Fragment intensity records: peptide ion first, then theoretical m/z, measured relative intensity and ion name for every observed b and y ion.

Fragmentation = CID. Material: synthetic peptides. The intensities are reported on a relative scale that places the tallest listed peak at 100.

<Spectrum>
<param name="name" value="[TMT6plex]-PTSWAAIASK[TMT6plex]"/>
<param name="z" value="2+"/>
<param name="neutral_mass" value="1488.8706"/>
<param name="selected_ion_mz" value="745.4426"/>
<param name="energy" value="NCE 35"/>
<mass>376.276 428.271 463.308 488.295 515.303 534.345 647.429 701.382 718.466 772.419 789.503 843.456 956.540 975.582 1027.577 1062.615 1114.609 1163.662</mass>
<RelativeIntensity>35 21 57 3 36 93 61 56 75 70 81 100 74 45 48 31 16 11</RelativeIntensity>
<ion>"y1+" "b2+" "y2+" "y7++" "b3+" "y3+" "y4+" "b4+" "y5+" "b5+" "y6+" "b6+" "b7+" "y7+" "b8+" "y8+" "b9+" "y9+"</ion>
</Spectrum>

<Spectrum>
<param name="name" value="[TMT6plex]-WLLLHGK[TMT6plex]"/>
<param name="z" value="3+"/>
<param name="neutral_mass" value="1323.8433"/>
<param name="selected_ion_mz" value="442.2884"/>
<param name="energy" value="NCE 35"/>
<mass>285.682 342.224 376.276 416.250 446.784 475.295 529.334 570.356 642.418 683.440 755.502</mass>
<RelativeIntensity>100 9 9 3 5 7 13 30 41 3 77</RelativeIntensity>
<ion>"y3++" "y4++" "y1+" "b1+" "b5++" "b6++" "b2+" "y3+" "b3+" "y4+" "b4+"</ion>
</Spectrum>

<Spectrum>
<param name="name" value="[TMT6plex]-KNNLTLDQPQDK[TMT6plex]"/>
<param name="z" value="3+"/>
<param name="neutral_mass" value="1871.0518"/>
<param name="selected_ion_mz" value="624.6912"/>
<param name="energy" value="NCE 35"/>
<mass>310.184 350.221 358.711 376.276 400.745 422.740 457.287 472.308 480.253 491.303 514.801 536.795 578.830 586.351 587.319 619.361 643.861 691.385 699.435 700.883 716.414 748.899 757.904 800.483 844.473 913.567 959.500 1028.594 1072.584 1156.652 1173.631</mass>
<RelativeIntensity>2 14 67 22 11 13 14 8 12 15 19 10 72 9 14 5 3 9 14 9 100 12 3 13 8 9 15 8 3 24 2</RelativeIntensity>
<ion>"y3++" "b4++" "y4++" "y1+" "b5++" "y5++" "b6++" "b2+" "y6++" "y2+" "b7++" "y7++" "b8++" "b3+" "y8++" "y3+" "y9++" "b10++" "b4+" "y10++" "y4+" "b11++" "y11++" "b5+" "y5+" "b6+" "y6+" "b7+" "y7+" "b8+" "y8+"</ion>
</Spectrum>

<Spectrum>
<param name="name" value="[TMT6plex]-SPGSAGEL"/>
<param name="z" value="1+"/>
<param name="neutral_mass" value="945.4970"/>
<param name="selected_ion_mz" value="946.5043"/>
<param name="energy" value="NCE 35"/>
<mass>317.202 414.255 471.276 558.308 629.346 630.309 686.367 815.410</mass>
<RelativeIntensity>13 1 7 16 19 100 12 67</RelativeIntensity>
<ion>"b1+" "b2+" "b3+" "b4+" "b5+" "y7+" "b6+" "b7+"</ion>
</Spectrum>

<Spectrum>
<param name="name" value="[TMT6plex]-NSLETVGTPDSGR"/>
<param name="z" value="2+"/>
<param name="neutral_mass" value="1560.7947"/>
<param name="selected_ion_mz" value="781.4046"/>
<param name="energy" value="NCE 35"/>
<mass>316.654 319.172 344.213 345.164 431.245 434.199 531.252 544.329 632.300 673.372 689.321 774.419 788.390 873.488 889.437 930.509 1018.480 1031.557 1131.564 1218.596 1243.637 1330.669 1387.690</mass>
<RelativeIntensity>3 95 11 2 16 2 23 14 9 46 35 13 9 33 42 16 20 46 15 17 100 1 4</RelativeIntensity>
<ion>"y6++" "y3+" "b1+" "y7++" "b2+" "y4+" "y5+" "b3+" "y6+" "b4+" "y7+" "b5+" "y8+" "b6+" "y9+" "b7+" "y10+" "b8+" "y11+" "y12+" "b10+" "b11+" "b12+"</ion>
</Spectrum>

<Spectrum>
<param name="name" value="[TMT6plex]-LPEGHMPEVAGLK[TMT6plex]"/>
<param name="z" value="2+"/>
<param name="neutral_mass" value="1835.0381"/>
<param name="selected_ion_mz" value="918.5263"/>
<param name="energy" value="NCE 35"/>
<mass>343.254 376.276 489.360 546.381 569.350 605.844 617.418 626.371 634.355 674.350 698.876 716.487 730.892 747.403 763.430 845.529 894.471 942.582 1073.623 1120.566 1210.682 1219.634 1267.703 1290.671 1347.693 1396.746 1460.777 1493.798</mass>
<RelativeIntensity>25 15 4 22 15 2 21 6 4 2 1 16 1 60 28 3 45 100 26 8 7 6 15 7 2 1 6 35</RelativeIntensity>
<ion>"b1+" "y1+" "y2+" "y3+" "b3+" "y9++" "y4+" "b4+" "y10++" "b11++" "y11++" "y5+" "b12++" "y12++" "b5+" "y6+" "b6+" "y7+" "y8+" "b8+" "y9+" "b9+" "y10+" "b10+" "b11+" "y11+" "b12+" "y12+"</ion>
</Spectrum>

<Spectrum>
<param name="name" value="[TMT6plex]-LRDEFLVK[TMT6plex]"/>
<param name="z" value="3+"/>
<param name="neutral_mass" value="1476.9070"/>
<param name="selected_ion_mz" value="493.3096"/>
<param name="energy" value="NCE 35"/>
<mass>238.176 250.181 307.695 343.254 372.216 376.276 432.773 445.750 475.344 502.292 551.827 568.337 588.428 614.382 735.497 743.425 864.539 890.493 979.566 1003.577 1102.646</mass>
<RelativeIntensity>2 9 92 10 98 83 6 35 100 20 29 4 33 6 41 2 17 4 2 6 5</RelativeIntensity>
<ion>"y2++" "b2++" "b3++" "b1+" "b4++" "y1+" "y5++" "b5++" "y2+" "b6++" "b7++" "y7++" "y3+" "b3+" "y4+" "b4+" "y5+" "b5+" "y6+" "b6+" "b7+"</ion>
</Spectrum>

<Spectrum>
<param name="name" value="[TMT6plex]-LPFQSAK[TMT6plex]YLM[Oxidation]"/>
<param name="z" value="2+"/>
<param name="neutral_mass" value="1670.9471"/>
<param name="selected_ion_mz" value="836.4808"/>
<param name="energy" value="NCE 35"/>
<mass>343.254 442.201 543.297 587.375 615.884 616.831 665.357 697.416 715.434 753.958 799.459 802.466 870.496 873.503 957.528 1085.586 1230.761 1232.655 1329.707 1393.824</mass>
<RelativeIntensity>61 1 2 5 24 7 21 46 11 100 5 6 5 4 13 4 2 2 94 1</RelativeIntensity>
<ion>"b1+" "y3+" "y7++" "b3+" "b7++" "y8++" "y9++" "b8++" "b4+" "b9++" "y4+" "b5+" "y5+" "b6+" "y6+" "y7+" "b7+" "y8+" "y9+" "b8+"</ion>
</Spectrum>